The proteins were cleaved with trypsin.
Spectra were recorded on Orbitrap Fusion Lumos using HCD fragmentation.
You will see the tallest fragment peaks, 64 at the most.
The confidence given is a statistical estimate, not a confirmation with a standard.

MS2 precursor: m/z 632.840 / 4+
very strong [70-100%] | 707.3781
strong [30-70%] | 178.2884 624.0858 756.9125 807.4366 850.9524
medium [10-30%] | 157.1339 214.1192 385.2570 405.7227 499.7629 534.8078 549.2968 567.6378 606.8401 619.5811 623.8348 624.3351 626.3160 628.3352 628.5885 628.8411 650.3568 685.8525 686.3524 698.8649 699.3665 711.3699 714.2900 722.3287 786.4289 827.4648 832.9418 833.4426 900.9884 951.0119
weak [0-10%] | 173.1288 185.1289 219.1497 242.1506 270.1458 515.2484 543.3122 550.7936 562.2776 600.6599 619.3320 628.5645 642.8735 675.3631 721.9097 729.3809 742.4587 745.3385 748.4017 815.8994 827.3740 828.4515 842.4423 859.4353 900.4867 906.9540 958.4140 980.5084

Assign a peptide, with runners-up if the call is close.
VNSDVLTVSTVNSQDQVTQKPLR
Probability correct: 0.99

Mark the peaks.
m/z 385.2570: y3
m/z 742.4587: y6
m/z 606.8401: y10^2
m/z 650.3568: y11^2
m/z 707.3781: y12^2
m/z 756.9125: y13^2
m/z 807.4366: y14^2
m/z 850.9524: y15^2
m/z 567.6378: y15^3
m/z 900.4867: y16^2
m/z 600.6599: y16^3
m/z 951.0119: y17^2
m/z 214.1192: b2
m/z 515.2484: b5
m/z 628.3352: b6
m/z 729.3809: b7
m/z 828.4515: b8
m/z 698.8649: y12-NH3^2
m/z 748.4017: y13-NH3^2
m/z 842.4423: y15-NH3^2
m/z 711.3699: b7-H2O
m/z 628.5885: prec-NH3^4
m/z 628.8411: prec-NH3^4 M+1
m/z 699.3665: y12-NH3^2 M+1
m/z 900.9884: y16^2 M+1